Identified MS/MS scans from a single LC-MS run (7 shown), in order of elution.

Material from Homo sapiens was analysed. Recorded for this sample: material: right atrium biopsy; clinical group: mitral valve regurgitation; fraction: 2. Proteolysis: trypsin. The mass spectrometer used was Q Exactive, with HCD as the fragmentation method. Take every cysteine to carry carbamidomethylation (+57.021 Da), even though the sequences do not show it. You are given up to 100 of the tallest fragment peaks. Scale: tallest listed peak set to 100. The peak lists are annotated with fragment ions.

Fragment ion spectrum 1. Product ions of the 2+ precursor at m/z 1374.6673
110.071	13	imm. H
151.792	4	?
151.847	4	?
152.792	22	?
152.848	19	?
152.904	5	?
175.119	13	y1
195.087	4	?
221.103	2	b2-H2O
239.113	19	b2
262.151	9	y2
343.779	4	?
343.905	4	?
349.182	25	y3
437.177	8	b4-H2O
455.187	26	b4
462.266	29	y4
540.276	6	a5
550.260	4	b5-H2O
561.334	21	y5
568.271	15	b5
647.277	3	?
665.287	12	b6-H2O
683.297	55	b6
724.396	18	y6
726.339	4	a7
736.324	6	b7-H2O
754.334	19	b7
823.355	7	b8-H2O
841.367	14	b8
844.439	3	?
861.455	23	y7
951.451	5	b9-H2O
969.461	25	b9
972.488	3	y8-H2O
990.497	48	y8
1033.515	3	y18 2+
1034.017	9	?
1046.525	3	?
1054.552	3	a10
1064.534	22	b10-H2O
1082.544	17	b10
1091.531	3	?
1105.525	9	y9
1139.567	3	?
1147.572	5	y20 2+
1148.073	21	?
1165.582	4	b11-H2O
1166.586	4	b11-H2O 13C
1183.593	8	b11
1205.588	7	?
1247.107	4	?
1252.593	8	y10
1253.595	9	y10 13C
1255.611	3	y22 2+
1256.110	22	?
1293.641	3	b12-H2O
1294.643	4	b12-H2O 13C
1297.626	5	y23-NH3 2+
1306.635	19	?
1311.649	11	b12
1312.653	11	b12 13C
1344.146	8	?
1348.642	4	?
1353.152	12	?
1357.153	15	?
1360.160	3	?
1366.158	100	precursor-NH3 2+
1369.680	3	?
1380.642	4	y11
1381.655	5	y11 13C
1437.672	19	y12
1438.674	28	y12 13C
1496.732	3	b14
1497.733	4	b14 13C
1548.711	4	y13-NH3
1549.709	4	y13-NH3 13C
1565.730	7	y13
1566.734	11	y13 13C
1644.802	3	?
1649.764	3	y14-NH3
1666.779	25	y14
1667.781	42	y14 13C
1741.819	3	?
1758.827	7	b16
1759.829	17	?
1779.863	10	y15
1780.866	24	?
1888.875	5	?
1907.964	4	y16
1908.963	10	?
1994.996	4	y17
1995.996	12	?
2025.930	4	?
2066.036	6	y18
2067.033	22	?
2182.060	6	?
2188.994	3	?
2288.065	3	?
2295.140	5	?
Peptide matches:
- HTTDLDASKITQGQFDEHYVLSSR	99%

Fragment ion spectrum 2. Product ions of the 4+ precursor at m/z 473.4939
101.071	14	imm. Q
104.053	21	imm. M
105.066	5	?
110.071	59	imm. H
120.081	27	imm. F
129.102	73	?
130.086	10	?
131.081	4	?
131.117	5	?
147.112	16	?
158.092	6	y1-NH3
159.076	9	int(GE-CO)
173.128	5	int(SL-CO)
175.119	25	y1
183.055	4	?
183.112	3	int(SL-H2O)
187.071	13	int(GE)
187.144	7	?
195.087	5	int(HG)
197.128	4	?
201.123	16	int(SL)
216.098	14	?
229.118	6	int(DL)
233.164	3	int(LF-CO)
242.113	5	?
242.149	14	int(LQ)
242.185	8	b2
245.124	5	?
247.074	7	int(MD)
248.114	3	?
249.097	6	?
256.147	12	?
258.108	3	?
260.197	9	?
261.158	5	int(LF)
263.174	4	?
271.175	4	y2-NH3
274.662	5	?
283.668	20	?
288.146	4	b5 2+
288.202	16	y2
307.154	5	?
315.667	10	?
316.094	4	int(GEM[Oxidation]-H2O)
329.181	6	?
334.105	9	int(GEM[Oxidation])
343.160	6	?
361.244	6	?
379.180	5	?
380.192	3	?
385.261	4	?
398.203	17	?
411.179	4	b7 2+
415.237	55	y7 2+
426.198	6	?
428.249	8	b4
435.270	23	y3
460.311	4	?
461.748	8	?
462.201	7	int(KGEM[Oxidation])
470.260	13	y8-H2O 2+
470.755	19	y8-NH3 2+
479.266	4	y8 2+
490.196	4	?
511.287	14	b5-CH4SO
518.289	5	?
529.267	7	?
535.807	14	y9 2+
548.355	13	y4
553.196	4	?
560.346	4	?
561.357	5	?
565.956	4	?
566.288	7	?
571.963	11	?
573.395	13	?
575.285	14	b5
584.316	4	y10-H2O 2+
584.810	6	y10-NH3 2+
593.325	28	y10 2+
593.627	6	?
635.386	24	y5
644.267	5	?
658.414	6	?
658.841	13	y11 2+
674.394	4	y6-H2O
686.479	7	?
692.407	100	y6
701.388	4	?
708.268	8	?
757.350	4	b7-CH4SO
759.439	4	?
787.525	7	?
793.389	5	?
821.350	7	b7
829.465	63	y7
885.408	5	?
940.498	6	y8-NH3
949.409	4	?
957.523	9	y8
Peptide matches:
- LKGEM[Oxidation]MDLQHGSLFLR	99%

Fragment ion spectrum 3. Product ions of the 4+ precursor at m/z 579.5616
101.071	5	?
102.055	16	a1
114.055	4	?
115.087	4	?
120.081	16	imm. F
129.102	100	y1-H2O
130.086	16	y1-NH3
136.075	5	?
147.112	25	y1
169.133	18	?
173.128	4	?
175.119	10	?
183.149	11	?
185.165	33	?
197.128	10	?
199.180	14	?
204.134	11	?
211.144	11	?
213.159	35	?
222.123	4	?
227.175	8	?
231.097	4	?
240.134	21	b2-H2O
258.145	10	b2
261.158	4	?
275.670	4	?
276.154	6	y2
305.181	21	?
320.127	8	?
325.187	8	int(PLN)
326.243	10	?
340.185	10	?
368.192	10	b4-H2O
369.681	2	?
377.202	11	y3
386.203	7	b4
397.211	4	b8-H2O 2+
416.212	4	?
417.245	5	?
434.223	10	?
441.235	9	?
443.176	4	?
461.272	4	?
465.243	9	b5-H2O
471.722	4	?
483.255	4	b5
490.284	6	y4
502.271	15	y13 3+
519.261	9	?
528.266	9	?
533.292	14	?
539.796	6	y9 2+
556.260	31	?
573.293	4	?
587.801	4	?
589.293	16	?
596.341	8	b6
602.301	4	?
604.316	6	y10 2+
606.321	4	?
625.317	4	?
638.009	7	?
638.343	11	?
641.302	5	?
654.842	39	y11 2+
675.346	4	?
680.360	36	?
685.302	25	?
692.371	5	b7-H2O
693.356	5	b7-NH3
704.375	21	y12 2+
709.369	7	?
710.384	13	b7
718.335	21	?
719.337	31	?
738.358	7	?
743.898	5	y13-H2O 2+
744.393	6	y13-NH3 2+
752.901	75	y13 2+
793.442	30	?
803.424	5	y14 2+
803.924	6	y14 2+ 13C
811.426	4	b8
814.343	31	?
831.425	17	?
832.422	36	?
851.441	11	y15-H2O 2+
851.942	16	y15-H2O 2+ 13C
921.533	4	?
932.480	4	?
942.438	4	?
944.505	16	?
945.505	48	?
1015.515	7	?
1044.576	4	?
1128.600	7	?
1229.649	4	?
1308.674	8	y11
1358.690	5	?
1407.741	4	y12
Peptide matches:
- EKGAPLNTPVTEDRFGILTEK	99%

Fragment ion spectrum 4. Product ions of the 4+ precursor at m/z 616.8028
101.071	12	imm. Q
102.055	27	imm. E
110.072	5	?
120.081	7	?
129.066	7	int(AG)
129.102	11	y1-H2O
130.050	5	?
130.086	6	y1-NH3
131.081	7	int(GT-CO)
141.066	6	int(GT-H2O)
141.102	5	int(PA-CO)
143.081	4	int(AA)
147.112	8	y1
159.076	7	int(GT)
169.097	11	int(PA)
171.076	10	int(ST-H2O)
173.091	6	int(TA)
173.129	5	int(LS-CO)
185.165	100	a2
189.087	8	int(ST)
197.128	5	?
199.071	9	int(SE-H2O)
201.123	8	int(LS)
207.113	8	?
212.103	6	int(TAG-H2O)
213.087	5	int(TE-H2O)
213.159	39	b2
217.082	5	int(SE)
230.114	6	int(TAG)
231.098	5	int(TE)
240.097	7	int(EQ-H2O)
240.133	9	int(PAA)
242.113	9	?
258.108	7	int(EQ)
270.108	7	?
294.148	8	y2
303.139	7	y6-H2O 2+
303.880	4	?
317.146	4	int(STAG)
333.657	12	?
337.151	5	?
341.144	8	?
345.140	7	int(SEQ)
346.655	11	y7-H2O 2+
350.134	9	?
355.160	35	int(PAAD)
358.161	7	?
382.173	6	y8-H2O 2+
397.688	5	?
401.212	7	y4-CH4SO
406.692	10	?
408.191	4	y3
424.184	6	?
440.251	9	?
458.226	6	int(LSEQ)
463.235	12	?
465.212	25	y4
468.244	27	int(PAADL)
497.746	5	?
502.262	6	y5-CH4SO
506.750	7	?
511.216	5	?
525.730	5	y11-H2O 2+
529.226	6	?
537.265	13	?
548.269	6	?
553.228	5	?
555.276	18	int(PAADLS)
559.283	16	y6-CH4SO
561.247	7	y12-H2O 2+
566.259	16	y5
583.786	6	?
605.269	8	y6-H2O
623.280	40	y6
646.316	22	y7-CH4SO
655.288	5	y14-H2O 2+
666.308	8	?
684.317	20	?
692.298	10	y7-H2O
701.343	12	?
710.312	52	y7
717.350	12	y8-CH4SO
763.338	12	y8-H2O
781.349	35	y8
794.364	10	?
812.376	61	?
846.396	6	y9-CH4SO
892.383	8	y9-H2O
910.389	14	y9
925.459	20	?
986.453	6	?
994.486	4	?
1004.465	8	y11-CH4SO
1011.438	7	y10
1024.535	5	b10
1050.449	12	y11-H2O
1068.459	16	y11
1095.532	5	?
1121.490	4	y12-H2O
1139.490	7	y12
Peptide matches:
- VIPAADLSEQISTAGTEASGTGNM[Oxidation]K	99%

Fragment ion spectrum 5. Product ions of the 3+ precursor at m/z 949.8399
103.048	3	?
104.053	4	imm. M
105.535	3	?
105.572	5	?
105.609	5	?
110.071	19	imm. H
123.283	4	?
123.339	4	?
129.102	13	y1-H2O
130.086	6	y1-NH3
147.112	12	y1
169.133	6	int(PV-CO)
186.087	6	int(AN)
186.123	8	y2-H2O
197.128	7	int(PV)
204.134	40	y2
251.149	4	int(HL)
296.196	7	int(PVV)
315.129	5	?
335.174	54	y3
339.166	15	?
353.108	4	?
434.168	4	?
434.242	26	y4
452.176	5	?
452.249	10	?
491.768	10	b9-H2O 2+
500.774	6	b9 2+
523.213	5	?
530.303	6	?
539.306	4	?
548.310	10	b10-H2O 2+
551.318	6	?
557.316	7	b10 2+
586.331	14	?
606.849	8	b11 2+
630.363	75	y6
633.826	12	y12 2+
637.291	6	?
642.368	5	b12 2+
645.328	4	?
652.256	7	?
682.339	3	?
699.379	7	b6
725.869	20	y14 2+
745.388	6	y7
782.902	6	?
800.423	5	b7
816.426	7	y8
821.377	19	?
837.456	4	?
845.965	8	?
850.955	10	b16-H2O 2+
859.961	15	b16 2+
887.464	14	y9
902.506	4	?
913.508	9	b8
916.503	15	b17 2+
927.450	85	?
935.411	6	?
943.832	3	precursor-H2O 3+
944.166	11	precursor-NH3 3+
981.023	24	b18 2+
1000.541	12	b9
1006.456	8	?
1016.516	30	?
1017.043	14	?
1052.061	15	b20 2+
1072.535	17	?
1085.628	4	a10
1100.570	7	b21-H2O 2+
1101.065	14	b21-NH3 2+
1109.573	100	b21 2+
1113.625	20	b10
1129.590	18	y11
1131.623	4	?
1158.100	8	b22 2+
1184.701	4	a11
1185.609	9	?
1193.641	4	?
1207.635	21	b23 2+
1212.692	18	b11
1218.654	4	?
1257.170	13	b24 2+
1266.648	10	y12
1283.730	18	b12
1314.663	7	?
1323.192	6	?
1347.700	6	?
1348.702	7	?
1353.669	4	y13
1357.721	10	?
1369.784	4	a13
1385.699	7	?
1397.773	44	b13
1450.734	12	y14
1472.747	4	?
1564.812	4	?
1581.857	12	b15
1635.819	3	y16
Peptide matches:
- VTDRNITLSLVANPSHLEAADPVVMGK	99%

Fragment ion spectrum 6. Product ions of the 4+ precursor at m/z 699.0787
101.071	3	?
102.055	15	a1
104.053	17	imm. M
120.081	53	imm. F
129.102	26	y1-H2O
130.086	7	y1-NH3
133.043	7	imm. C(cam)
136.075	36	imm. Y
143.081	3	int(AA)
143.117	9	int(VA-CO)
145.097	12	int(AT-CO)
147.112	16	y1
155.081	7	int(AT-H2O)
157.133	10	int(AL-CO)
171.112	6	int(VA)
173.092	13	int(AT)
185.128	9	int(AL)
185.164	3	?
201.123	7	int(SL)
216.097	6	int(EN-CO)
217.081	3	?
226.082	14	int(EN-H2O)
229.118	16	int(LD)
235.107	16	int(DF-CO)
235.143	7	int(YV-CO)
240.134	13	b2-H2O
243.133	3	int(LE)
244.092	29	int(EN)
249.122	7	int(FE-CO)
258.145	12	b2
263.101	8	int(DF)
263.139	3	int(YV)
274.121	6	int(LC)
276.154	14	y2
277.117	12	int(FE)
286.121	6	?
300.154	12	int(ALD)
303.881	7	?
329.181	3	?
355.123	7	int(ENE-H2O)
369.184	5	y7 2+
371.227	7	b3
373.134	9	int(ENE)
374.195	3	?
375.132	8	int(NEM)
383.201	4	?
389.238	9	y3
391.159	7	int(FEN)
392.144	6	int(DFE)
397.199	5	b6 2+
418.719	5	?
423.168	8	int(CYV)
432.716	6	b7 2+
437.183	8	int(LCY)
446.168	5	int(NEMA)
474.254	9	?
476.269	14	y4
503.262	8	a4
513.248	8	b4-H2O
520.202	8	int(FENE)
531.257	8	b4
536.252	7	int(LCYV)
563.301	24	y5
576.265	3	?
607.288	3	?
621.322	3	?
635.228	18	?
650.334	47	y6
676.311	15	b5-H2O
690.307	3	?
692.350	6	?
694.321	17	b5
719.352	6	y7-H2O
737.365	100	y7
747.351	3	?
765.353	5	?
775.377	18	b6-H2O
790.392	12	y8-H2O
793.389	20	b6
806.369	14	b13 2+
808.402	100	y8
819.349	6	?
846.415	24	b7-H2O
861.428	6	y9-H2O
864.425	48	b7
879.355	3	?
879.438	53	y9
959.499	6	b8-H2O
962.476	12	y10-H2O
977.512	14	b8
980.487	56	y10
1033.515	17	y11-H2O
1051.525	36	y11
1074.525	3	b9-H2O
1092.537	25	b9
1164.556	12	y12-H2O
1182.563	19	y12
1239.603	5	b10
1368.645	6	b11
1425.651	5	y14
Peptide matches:
- EKLCYVALDFENEMATAASSSSLEK	99%

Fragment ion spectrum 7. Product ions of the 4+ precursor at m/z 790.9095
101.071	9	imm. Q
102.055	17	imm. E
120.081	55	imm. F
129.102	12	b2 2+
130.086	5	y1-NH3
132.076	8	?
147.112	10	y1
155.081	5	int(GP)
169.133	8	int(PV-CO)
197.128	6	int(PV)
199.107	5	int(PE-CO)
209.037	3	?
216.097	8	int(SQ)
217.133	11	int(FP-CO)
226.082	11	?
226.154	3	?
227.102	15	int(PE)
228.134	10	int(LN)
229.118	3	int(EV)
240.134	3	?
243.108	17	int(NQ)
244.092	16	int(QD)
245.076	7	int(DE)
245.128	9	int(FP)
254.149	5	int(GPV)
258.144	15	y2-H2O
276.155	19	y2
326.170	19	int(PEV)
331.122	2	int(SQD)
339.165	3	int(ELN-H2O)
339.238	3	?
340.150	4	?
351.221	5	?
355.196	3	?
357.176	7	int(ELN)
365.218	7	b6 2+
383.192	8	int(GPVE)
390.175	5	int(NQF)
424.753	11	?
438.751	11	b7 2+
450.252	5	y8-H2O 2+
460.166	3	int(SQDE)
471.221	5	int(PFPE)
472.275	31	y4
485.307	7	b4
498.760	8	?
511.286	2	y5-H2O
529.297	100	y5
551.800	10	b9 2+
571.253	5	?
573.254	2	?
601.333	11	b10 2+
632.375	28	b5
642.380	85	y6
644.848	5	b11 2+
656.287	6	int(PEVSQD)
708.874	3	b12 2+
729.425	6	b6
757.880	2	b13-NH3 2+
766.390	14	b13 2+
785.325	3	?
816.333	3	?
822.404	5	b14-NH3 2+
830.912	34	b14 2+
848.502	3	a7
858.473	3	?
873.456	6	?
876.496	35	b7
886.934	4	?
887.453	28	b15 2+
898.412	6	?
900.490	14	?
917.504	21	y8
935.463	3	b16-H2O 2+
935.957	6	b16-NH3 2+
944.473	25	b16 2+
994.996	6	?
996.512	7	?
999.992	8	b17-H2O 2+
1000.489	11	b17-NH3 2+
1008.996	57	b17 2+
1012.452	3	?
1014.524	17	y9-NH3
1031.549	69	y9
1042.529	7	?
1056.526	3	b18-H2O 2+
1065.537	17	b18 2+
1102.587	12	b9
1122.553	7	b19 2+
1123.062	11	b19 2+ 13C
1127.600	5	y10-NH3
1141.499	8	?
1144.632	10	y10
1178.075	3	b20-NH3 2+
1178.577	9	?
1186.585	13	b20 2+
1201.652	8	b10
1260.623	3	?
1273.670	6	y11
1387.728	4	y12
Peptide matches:
- KKEVFPFPEVSQDELNEINQFLGPVEK	99%